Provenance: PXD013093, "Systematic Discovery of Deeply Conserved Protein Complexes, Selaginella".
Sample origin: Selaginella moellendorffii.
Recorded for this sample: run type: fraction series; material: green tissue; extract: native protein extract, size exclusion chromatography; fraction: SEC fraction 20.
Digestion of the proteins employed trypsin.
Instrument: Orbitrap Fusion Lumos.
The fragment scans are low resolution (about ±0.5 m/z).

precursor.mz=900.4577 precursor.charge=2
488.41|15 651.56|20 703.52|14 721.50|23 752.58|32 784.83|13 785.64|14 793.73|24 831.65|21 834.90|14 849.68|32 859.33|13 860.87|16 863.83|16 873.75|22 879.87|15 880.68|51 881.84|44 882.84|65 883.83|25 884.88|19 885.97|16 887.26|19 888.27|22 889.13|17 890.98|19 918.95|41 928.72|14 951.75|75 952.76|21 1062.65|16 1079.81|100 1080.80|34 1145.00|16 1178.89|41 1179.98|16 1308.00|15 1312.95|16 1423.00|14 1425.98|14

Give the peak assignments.
y4 (488.41); y5 (651.56); b6-H2O (703.52); b6 (721.50); y6 (752.58); y13++ (793.73); b7-H2O (831.65); b7 (849.68); y7 (880.68); y8 (951.75); y8 13C (952.76); y9-NH3 (1062.65); y9 (1079.81); y9 13C (1080.80); y10 (1178.89); y10 13C (1179.98); y11 (1308.00); b11 (1312.95); y12 (1423.00); b12 (1425.98)

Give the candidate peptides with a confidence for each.
LTYDEVQAQTYLEVK
Chance of being right: 0.99
Also possible: none in contention